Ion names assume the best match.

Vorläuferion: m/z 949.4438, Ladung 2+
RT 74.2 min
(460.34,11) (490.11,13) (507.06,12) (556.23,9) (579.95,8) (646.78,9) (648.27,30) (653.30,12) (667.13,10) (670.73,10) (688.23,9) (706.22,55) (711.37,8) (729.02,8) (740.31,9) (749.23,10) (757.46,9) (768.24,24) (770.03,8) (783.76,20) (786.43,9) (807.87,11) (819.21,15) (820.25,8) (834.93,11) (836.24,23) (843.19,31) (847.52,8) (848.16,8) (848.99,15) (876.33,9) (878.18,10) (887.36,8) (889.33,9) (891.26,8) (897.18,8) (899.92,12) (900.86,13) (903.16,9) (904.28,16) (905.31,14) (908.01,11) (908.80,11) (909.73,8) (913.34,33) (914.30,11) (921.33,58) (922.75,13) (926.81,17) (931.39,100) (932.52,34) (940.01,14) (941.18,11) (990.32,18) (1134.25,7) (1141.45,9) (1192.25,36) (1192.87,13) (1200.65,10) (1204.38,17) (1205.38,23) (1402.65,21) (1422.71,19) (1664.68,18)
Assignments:
  706.22 y6
  843.19 y7 +H
  990.32 y8 +F
  1422.71 y12
  740.31 y13²⁺ +G
  783.76 y14²⁺ +S
  899.92 y16²⁺ +TM
  1192.25 b11
  1402.65 b13 +PI
  1664.68 b15 +FD
  688.23 y6-H2O
Best hit: VTMSGPYGDFHPIFDSK 99%
Theoretical neutral mass: 1896.8716 Da
Precursor error: +0.7 ppm
Share of listed intensity explained: 24%
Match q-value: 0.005
Stretches of unproven order: T2-M3, P6-D9, P12-I13, F14-D15, S16-K17

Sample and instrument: The digesting enzyme was trypsin. Spectra were acquired by CID fragmentation; the instrument was Orbitrap Fusion Lumos. Fragment tolerance: 0.5 m/z.